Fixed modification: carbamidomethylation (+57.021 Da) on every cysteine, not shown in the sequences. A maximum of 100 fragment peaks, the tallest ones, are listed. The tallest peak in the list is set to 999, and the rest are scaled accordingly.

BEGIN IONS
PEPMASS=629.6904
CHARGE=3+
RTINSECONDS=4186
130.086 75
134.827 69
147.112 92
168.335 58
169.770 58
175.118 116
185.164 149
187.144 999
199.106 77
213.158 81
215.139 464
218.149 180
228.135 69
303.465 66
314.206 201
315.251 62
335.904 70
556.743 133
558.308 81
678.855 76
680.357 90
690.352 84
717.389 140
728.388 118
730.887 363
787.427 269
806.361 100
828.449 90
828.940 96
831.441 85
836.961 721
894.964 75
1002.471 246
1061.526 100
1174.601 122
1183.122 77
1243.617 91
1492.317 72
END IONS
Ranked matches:
  TIVLTGKLEELSRNDAK 99%
Molecular formula: C81H143N23O28
Calculated mass: 1886.0473 Da
Explained intensity: 68%
Bond coverage: 9 of 16
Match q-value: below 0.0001
Species: Bacillus atrophaeus
Measured neutral mass: 1886.049 Da
Order not shown by the fragments: T1-I2, G6-K7, E9-L11, S12-D15
Peaks accounted for: 130.086 y1-NH3 | 147.112 y1 | 185.164 int IV-CO | 187.144 a2 | 213.158 int IV | 215.139 b2 | 218.149 y2 | 314.206 b3 | 558.308 y15³⁺ | 680.357 y12²⁺ | 690.352 y6 | 730.887 y13²⁺ | 787.427 y14²⁺ | 828.449 y15-NH3²⁺ | 836.961 y15²⁺ | 1061.526 y9 | 1174.601 y10

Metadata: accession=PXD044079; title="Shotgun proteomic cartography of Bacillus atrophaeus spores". Biological source: Bacillus atrophaeus ATCC 9372. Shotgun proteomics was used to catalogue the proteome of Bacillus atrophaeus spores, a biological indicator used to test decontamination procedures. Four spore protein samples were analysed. Recorded for this sample: strain: ATCC 9372; material: spores; extract: SDS-PAGE single band, trypsin digest. Peptides were generated by digestion with trypsin. The instrument used was Q Exactive HF.